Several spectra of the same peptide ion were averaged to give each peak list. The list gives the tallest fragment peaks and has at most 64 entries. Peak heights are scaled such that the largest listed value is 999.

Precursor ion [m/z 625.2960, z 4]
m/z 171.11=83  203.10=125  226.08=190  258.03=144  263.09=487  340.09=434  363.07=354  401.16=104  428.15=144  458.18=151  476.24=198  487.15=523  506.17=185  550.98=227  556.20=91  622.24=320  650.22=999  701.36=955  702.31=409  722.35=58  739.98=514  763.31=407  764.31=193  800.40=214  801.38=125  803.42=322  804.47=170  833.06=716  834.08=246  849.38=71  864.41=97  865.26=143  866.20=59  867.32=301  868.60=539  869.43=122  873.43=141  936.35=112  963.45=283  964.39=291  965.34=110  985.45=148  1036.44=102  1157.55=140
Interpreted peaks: 363.07 -> y3+ | 476.24 -> y4+ | 701.36 -> y6+ | 800.40 -> y7+ | 401.16 -> y7++ | 963.45 -> y8+ | 550.98 -> y9++ | 1157.55 -> y10+ | 739.98 -> y13++ | 833.06 -> y15++ | 868.60 -> y16++ | 340.09 -> b3+ | 487.15 -> b4+ | 650.22 -> b5+ | 763.31 -> b6+ | 258.03 -> y2-H2O+ | 458.18 -> y4-H2O+ | 873.43 -> b8-H2O+ | 622.24 -> a5+ | 702.31 -> y6+ isotope | 764.31 -> b6+ isotope | 801.38 -> y7+ isotope
Best match: SHDFYIAGESYAGHYVPQLSEK
ID confidence: 0.99
Other contenders: nothing close
PTMs: none
Chemical formula: C114H160N28O36
Monoisotopic mass: 2497.1550 Da
Share of listed intensity explained: 69%
Order not fixed by the main ion series: S1-D3, G8-E9, S10-A12, P17-Q18, S20-K22

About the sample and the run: The sample material stems from Zea mays. The fragments were produced by HCD. Expect fragment mass errors of up to 0.5 m/z.